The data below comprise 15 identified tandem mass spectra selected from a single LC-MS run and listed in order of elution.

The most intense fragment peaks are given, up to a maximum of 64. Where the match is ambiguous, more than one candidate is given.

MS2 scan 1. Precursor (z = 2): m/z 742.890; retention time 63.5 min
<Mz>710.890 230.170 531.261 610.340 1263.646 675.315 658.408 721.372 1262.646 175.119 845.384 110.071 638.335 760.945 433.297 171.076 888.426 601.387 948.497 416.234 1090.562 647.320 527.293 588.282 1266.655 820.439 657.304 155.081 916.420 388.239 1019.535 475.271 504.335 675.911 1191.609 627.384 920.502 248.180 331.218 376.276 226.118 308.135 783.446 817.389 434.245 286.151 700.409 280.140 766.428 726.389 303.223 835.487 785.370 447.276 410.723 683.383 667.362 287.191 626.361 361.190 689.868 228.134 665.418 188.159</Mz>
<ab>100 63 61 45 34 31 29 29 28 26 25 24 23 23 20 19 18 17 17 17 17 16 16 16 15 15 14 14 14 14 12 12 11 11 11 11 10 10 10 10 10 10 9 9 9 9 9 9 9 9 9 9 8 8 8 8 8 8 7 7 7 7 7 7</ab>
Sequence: [+229.1629]-TGSYM[+15.9949]VQAVQR (confidence 0.90)
Formula: C60[13C]4H106N17[15N]O20S
Matched intensity: 40%
Bonds covered: 6 of 10
Ion assignments:
175.119 y1
230.170 whole tag
286.151 y2-NH3
303.223 a1
331.218 b1
388.239 b2
447.276 a3
475.271 b3
610.340 a4
638.335 b4
683.383 y6-NH3
700.409 y6
710.890 parent-CH4SO^2+
721.372 b5-CH4SO
783.446 y7-CH4SO
785.370 b5
820.439 b6-CH4SO
948.497 b7-CH4SO
1019.535 b8-CH4SO
1090.562 y10-CH4SO

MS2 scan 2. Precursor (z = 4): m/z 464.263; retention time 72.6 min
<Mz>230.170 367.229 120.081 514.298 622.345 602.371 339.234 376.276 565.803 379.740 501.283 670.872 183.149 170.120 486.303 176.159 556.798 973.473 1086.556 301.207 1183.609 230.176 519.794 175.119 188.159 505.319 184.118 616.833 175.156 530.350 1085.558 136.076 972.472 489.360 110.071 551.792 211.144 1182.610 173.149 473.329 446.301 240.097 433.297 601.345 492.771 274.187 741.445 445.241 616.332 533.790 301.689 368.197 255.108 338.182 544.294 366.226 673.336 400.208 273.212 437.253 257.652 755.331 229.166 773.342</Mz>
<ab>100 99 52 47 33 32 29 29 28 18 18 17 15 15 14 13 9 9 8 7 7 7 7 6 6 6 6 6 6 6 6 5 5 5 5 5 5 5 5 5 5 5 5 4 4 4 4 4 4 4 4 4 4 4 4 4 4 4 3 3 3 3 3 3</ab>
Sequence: [+229.1629]-HFPLEQDRPEK[+229.1629] (confidence 0.99)
Formula: C78[13C]8H134N20[15N]2O23
Matched intensity: 73%
Bonds covered: 10 of 10
Ion assignments:
110.071 immonium H
120.081 immonium F
183.149 internal PL-CO
184.118 b1^2+
211.144 internal PL
230.170 whole tag
257.652 b2^2+
301.689 y3^2+
339.234 a1
367.229 b1
376.276 y1
379.740 y4^2+
437.253 y5^2+
486.303 a2
492.771 y6-NH3^2+
501.283 y6^2+
505.319 y2
514.298 b2
556.798 y7-H2O^2+
565.803 y7^2+
602.371 y3
622.345 y8^2+
670.872 y9^2+
741.445 y4-NH3

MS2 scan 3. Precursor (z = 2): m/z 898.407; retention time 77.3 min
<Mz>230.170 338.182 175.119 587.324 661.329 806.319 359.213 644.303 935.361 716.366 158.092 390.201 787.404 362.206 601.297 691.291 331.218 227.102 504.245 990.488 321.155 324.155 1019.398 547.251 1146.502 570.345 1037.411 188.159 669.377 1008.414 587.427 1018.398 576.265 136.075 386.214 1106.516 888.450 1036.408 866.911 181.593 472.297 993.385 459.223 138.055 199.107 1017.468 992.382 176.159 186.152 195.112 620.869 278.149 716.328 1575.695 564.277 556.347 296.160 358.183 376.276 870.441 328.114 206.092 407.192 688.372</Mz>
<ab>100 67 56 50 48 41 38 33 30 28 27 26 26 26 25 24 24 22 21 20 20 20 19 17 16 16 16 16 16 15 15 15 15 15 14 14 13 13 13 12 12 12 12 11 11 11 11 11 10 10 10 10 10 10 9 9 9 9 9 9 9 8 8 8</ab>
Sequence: [+229.1629]-C[+57.0215]GEDDETVPPEYR (confidence 0.99)
Formula: C72[13C]4H115N18[15N]O29S
Matched intensity: 53%
Bonds covered: 10 of 12
Ion assignments:
136.075 immonium Y
158.092 y1-NH3
175.119 y1
230.170 whole tag
321.155 y2-NH3
324.155 internal PPE
338.182 y2
362.206 a1
390.201 b1
547.251 y4-NH3
564.277 y4
576.265 b3
644.303 y5-NH3
661.329 y5
691.291 b4
806.319 b5
935.361 b6
990.488 y8
1008.414 a7
1018.398 b7-H2O
1019.398 b7-H2O isotope
1036.408 b7
1037.411 b7 isotope

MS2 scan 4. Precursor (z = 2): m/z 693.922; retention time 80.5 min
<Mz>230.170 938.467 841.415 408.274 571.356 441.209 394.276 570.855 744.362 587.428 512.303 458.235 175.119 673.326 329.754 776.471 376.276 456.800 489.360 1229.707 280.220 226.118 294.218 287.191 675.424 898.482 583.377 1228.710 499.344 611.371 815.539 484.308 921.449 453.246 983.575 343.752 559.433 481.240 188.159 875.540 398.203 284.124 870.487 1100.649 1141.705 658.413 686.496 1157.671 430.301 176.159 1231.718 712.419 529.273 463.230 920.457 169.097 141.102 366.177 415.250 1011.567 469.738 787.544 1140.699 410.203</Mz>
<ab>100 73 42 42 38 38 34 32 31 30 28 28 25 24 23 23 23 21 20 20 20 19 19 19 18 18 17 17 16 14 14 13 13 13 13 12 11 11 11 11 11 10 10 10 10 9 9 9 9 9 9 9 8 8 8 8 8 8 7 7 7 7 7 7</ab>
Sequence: [+229.1629]-GPQVTGELK[+229.1629] (confidence 0.99)
Formula: C56[13C]8H109N13[15N]2O18
Matched intensity: 29%
Bonds covered: 6 of 8
Ion assignments:
230.170 whole tag
287.191 b1
376.276 y1
484.308 a3
489.360 y2
512.303 b3
583.377 a4
611.371 b4
675.424 y4
712.419 b5
776.471 y5
870.487 a7
875.540 y6
898.482 b7
983.575 a8
1011.567 b8
1100.649 y8

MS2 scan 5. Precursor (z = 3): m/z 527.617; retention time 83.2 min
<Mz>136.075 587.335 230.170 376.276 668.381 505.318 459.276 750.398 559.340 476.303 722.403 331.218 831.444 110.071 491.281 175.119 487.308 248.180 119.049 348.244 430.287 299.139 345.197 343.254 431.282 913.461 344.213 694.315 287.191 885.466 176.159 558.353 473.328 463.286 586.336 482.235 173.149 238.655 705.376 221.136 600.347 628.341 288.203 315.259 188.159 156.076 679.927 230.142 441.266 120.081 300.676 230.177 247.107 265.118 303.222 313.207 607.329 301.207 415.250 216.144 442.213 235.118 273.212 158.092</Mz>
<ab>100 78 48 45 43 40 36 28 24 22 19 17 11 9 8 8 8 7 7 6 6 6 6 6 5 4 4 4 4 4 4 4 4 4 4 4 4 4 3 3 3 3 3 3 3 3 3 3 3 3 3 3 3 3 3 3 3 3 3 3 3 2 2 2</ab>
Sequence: [+229.1629]-TQQYYYEK[+229.1629] (confidence 0.99)
Formula: C68[13C]8H111N13[15N]2O21
Matched intensity: 72%
Bonds covered: 7 of 7
Ion assignments:
136.075 immonium Y
230.170 whole tag
303.222 a1
331.218 b1
376.276 y1
431.282 a2
441.266 b2-H2O
459.276 b2
487.308 y2-H2O
505.318 y2
559.340 a3
587.335 b3
668.381 y3
722.403 a4
750.398 b4
831.444 y4
885.466 a5
913.461 b5

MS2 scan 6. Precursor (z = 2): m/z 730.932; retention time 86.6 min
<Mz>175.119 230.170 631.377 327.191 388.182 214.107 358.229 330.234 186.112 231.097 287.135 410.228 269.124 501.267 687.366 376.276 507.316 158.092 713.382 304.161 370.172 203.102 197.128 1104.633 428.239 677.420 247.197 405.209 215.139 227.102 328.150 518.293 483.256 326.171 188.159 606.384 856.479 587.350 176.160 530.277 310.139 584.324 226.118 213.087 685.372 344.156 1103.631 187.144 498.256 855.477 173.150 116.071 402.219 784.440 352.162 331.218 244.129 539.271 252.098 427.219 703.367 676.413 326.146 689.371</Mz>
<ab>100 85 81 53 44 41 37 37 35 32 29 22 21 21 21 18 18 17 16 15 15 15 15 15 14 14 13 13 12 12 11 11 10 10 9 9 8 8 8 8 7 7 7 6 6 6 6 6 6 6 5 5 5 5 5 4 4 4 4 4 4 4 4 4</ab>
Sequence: [+229.1629]-QPETVAVMK[+229.1629] (confidence 0.90)
Formula: C59[13C]8H115N13[15N]2O18S
Matched intensity: 23%
Bonds covered: 7 of 8
Ion assignments:
230.170 whole tag
330.234 a1
358.229 b1
376.276 y1
507.316 y2
584.324 b3
606.384 y3
677.420 y4
685.372 b4
784.440 b5
855.477 b6
1103.631 y8

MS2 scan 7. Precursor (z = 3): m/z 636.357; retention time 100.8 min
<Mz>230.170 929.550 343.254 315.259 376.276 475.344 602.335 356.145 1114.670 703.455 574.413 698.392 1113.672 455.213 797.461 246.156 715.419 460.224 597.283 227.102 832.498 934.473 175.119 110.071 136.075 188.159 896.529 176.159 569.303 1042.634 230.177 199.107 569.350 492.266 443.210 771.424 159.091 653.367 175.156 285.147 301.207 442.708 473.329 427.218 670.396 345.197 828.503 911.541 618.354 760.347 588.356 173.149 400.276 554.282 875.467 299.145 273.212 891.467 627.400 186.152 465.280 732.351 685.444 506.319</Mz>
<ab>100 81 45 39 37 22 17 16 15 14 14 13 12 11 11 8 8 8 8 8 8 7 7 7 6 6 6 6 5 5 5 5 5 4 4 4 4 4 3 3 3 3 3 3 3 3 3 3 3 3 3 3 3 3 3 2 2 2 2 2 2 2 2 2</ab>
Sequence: [+229.1629]-AVSDLLQPERPPEAR (confidence 0.90)
Formula: C80[13C]4H140N23[15N]O26
Matched intensity: 26%
Bonds covered: 8 of 14
Ion assignments:
175.119 y1
230.170 whole tag
246.156 y2
273.212 a1
301.207 b1
400.276 b2
569.303 y5
602.335 b4
653.367 y11^2+
715.419 b5
828.503 b6
934.473 y8-NH3
Looks chimeric with: [+229.1629]-LPEEVVK[+229.1629], 2+, precursor 636.40. Ions: y1 376.276, y2 475.344, b3 569.350, y3 574.413, b4 698.392, y4 703.455, b5 797.461, y5 832.498, b6 896.529, y6 929.550

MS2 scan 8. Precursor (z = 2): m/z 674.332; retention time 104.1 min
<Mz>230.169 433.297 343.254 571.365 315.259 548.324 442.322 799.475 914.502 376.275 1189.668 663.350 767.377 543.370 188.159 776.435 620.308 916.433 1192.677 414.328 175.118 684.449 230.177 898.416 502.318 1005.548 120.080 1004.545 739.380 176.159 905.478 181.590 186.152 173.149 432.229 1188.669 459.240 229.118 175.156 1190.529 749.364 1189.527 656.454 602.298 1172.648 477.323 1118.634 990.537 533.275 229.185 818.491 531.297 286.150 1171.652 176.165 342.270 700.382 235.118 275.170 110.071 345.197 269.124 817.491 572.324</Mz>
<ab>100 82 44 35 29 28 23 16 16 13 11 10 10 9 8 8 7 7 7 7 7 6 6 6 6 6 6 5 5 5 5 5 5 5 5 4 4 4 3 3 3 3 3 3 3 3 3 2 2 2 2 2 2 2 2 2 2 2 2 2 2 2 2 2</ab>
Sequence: [+229.1629]-SDTSFMFQR (confidence 0.90)
Formula: C56[13C]4H91N14[15N]O18S
Matched intensity: 26%
Bonds covered: 6 of 8
Ion assignments:
120.080 immonium F
175.118 y1
230.169 whole tag
286.150 y2-NH3
432.229 b2
533.275 b3
602.298 b4-H2O
620.308 b4
739.380 a5
749.364 b5-H2O
767.377 b5
898.416 b6
916.433 y7

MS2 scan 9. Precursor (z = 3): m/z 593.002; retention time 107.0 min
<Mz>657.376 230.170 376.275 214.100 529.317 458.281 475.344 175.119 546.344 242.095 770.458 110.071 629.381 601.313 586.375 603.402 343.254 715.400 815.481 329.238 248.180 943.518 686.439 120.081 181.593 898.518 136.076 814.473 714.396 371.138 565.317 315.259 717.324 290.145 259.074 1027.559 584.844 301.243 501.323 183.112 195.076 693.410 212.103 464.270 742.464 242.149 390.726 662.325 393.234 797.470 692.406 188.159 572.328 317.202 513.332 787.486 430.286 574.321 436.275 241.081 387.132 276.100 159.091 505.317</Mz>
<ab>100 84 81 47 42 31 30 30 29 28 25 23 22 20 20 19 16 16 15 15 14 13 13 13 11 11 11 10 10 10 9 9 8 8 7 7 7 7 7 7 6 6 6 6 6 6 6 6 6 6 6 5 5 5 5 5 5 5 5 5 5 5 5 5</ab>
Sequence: [+229.1629]-VEAQLQEM[+15.9949]QVK[+229.1629] (confidence 0.99)
Formula: C71[13C]8H135N17[15N]2O24S
Matched intensity: 53%
Bonds covered: 10 of 10
Ion assignments:
230.170 whole tag
301.243 a1
329.238 b1
376.275 y1
430.286 a2
458.281 b2
475.344 y2
501.323 a3
529.317 b3
586.375 y3-NH3
603.402 y3
629.381 a4
657.376 b4
686.439 y4-CH4SO
742.464 a5
770.458 b5
815.481 y5-CH4SO
898.518 b6
1027.559 b7

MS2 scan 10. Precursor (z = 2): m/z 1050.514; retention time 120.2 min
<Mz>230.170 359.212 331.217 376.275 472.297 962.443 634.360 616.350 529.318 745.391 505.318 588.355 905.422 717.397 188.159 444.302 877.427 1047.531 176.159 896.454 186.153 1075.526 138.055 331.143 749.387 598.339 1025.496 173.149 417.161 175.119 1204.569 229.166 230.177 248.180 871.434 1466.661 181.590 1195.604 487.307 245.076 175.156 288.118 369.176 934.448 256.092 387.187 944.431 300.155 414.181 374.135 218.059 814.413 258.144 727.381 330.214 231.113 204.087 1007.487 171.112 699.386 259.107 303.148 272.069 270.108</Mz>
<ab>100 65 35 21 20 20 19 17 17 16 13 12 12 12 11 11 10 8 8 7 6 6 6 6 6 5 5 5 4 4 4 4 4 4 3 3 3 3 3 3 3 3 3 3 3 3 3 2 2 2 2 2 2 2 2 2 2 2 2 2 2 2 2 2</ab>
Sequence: [+229.1629]-ELGSEC[+57.0215]GIEFDEEK[+229.1629] (confidence 0.99)
Formula: C84[13C]8H144N18[15N]2O33S
Matched intensity: 83%
Bonds covered: 13 of 13
Ion assignments:
171.112 internal LG
218.059 internal C[+57.0215]G
230.170 whole tag
245.076 internal DE
258.144 internal LGS
300.155 internal GIE
331.143 internal C[+57.0215]GI
331.217 a1
359.212 b1
376.275 y1
387.187 internal LGSE
444.302 a2
472.297 b2
487.307 y2-H2O
505.318 y2
529.318 b3
588.355 a4
598.339 b4-H2O
616.350 b4
634.360 y3
717.397 a5
727.381 b5-H2O
745.391 b5
749.387 y4
877.427 a6
896.454 y5
905.422 b6
934.448 a7
944.431 b7-H2O
962.443 b7
1007.487 y6-H2O
1025.496 y6
1047.531 a8
1075.526 b8
1195.604 y8
1204.569 b9
1466.661 b11

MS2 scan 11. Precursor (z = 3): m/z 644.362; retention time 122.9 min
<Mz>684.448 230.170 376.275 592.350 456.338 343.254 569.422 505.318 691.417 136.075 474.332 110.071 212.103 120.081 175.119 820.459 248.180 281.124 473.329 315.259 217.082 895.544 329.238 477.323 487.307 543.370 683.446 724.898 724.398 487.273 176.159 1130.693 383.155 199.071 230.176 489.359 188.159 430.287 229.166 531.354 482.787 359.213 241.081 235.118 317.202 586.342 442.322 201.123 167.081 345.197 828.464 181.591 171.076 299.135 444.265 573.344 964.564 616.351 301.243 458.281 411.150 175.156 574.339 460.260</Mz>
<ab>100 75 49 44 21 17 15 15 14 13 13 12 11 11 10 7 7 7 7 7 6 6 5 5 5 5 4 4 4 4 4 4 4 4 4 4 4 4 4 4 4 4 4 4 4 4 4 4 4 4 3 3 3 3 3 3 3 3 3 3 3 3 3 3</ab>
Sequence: [+229.1629]-ILLDPNSEEVSEK[+229.1629] (confidence 0.99)
Formula: C79[13C]8H145N17[15N]2O29
Matched intensity: 66%
Bonds covered: 10 of 12
Ion assignments:
199.071 internal SE-H2O
212.103 internal PN
217.082 internal SE
230.170 whole tag
281.124 internal PNS-H2O
299.135 internal PNS
315.259 a1
343.254 b1
376.275 y1
456.338 b2
487.307 y2-H2O
505.318 y2
569.422 b3
574.339 y3-H2O
592.350 y3
684.448 b4
691.417 y4
820.459 y5
895.544 b6
964.564 b7-H2O

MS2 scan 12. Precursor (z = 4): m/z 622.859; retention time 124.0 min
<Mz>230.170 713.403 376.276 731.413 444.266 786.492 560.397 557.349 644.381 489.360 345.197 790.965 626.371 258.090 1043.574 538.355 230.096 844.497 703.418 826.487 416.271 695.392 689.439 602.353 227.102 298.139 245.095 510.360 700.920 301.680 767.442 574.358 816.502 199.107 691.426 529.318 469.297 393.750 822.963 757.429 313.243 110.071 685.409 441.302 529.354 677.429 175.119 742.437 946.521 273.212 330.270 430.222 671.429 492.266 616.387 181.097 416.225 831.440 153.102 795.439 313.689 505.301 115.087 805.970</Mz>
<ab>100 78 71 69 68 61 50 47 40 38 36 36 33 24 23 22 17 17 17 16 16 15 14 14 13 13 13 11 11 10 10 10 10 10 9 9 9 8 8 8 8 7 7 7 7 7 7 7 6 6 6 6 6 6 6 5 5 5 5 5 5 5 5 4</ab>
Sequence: [+229.1629]-DVLSSLPM[+15.9949]K[+229.1629]PC[+57.0215]PEAIK[+229.1629] (confidence 0.99)
Formula: C102[13C]12H193N22[15N]3O31S2
Matched intensity: 82%
Bonds covered: 14 of 15
Ion assignments:
199.107 internal PE-CO
227.102 internal PE
230.096 internal PC[+57.0215]-CO
230.170 whole tag
245.095 internal PM[+15.9949]
258.090 internal PC[+57.0215]
298.139 internal PEA
345.197 b1
376.276 y1
393.750 y5^2+
416.271 a2
444.266 b2
489.360 y2
505.301 internal M[+15.9949]K[+229.1629]
529.354 a3
557.349 b3
560.397 y3
602.353 internal PM[+15.9949]K[+229.1629]
616.387 a4
626.371 b4-H2O
644.381 b4
671.429 y4-H2O
689.439 y4
700.920 y8^2+
703.418 a5
713.403 b5-H2O
731.413 b5
786.492 y5
790.965 y10-CH4SO^2+
816.502 a6
822.963 y10^2+
826.487 b6-H2O
844.497 b6
946.521 y6
1043.574 y7

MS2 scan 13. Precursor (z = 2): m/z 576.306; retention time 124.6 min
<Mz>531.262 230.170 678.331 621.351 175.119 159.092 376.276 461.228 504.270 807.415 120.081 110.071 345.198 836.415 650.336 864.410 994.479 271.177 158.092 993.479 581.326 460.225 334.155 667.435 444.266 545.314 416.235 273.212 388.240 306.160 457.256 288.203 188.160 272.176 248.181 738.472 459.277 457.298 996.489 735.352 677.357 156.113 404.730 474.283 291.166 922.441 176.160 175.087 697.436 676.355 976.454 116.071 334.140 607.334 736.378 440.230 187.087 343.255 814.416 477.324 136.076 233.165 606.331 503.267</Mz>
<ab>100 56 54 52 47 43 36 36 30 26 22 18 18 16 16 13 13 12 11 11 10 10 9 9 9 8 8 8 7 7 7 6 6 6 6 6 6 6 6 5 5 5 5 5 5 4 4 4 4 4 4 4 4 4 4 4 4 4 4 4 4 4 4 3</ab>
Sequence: [+229.1629]-DADFWLR (confidence 0.99)
Formula: C51[13C]4H79N12[15N]O14
Matched intensity: 62%
Bonds covered: 6 of 6
Species: Sus scrofa
Ion assignments:
120.081 immonium F
158.092 y1-NH3
159.092 immonium W
175.119 y1
230.170 whole tag
271.177 y2-NH3
288.203 y2
306.160 internal FW-CO
334.140 internal ADF
334.155 internal FW
345.198 b1
388.240 a2
416.235 b2
457.256 y3-NH3
474.283 y3
503.267 a3
531.262 b3
621.351 y4
650.336 a4
678.331 b4
736.378 y5
807.415 y6
836.415 a5
864.410 b5

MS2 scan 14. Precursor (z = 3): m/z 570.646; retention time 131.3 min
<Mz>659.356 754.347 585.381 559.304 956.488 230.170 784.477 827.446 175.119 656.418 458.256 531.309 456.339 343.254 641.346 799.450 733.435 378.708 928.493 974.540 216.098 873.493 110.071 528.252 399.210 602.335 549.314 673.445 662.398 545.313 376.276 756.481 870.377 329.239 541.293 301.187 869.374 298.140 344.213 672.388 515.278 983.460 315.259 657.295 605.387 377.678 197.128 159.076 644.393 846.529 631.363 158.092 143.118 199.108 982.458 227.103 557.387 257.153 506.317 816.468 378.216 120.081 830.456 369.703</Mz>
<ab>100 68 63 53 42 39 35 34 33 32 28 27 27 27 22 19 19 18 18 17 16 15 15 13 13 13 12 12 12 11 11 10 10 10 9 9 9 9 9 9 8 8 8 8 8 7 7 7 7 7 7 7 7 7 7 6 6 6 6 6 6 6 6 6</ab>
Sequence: [+229.1629]-GGNTLTGM[+15.9949]ALNFIR (confidence 0.99)
Formula: C71[13C]4H125N20[15N]O22S
Matched intensity: 28%
Bonds covered: 9 of 13
Ion assignments:
120.081 immonium F
158.092 y1-NH3
175.119 y1
230.170 whole tag
344.213 b2
458.256 b3
531.309 a4
541.293 b4-H2O
549.314 y4
559.304 b4
644.393 a5
662.398 y5
672.388 b5
733.435 y6
816.468 y7-CH4SO
830.456 b7
873.493 y8-CH4SO
974.540 y9-CH4SO

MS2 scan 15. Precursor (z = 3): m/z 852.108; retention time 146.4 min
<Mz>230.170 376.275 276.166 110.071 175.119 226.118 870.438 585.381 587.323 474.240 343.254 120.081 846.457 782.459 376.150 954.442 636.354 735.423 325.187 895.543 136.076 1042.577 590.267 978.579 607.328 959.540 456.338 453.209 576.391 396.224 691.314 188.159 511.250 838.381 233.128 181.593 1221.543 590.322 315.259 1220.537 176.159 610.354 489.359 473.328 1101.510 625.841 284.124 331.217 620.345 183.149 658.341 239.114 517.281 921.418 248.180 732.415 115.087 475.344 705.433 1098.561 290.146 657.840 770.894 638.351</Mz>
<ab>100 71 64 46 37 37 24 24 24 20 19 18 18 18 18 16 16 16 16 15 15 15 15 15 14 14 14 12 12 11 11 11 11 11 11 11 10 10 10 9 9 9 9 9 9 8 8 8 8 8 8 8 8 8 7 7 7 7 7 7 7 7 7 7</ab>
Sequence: [+229.1629]-DELPADLNPLEHDFVEDK[+229.1629] (confidence 0.90)
Formula: C108[13C]8H178N24[15N]2O38
Matched intensity: 33%
Bonds covered: 5 of 17
Ion assignments:
110.071 immonium H
120.081 immonium F
230.170 whole tag
284.124 internal PAD
325.187 internal LNP
376.275 y1
474.240 b2
511.250 internal PADLN
587.323 b3
620.345 y3
870.438 b6

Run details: Sample from Sus scrofa domesticus. Conditions of this sample: material: lung tissue; tmt mix: control and hydrogen sulfide inhalation lung samples; fraction: fraction 4. Digestion: trypsin. The instrument was Orbitrap Fusion Lumos, and the fragmentation method was HCD.